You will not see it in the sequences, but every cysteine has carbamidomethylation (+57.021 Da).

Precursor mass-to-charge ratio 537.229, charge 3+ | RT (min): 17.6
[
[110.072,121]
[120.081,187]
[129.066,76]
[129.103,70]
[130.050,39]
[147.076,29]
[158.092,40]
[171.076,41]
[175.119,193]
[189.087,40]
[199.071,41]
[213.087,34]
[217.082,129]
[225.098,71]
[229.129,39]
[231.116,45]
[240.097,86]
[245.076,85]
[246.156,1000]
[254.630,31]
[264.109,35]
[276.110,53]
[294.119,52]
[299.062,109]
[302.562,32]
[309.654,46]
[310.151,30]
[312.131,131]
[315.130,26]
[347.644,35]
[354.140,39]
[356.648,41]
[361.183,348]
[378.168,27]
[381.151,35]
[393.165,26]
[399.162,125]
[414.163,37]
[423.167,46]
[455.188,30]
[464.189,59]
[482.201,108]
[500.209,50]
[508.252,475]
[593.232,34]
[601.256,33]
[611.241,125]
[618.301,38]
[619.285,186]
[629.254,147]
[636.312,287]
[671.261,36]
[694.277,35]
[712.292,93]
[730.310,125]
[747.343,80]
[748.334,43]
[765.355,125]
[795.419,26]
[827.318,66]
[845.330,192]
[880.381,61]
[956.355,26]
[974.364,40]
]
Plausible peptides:
1. SSHSTETDEQFDAR (confidence 99%)
Modifications: none; Elemental formula: C64H96N20O29; Theoretical neutral mass: 1608.6652 Da; Backbone bonds with an ion: 11 of 13; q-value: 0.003; Protein's organism: Tenebrio molitor; Order not shown by the fragments: S1-H3
Annotation: Imm-H = 110.072, Imm-F = 120.081, a2 = 147.076, y1-17 = 158.092, internal ST-18 = 171.076, y1 = 175.119, internal ST = 189.087, internal TD-18 = 199.071, internal TD = 217.082, internal SH = 225.098, y2-17 = 229.129, internal DE = 245.076, y2 = 246.156, y4^2 = 254.630, b3-18 = 294.119, y5-18^2 = 309.654, b3 = 312.131, b6^2 = 315.130, b7-18^2 = 356.648, y3 = 361.183, b4-18 = 381.151, b4 = 399.162, b8-18^2 = 414.163, b8^2 = 423.167, internal HSTE = 455.188, b5-18 = 482.201, b5 = 500.209, y4 = 508.252, a6 = 601.256, b6-18 = 611.241, y5-18 = 618.301, y5-17 = 619.285, b6 = 629.254, y5 = 636.312, b7-18 = 712.292, y6-18 = 747.343, y6-17 = 748.334, y6 = 765.355, b8-18 = 827.318, b8 = 845.330, y7 = 880.381, b9-18 = 956.355, b9 = 974.364

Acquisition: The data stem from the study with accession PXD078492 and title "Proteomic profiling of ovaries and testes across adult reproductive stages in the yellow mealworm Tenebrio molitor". The sample was obtained from Tenebrio molitor. The study profiles the proteomes of adult yellow mealworm gonads to follow reproductive ageing. Ovaries and testes were taken from one eclosion cohort at 1, 20 and 50 days after eclosion: newly emerged adults, peak oviposition and post-peak. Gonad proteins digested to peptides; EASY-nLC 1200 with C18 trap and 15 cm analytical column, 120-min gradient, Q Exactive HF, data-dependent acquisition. The protease used was trypsin. The spectra come from Q Exactive HF, and fragmentation was by HCD.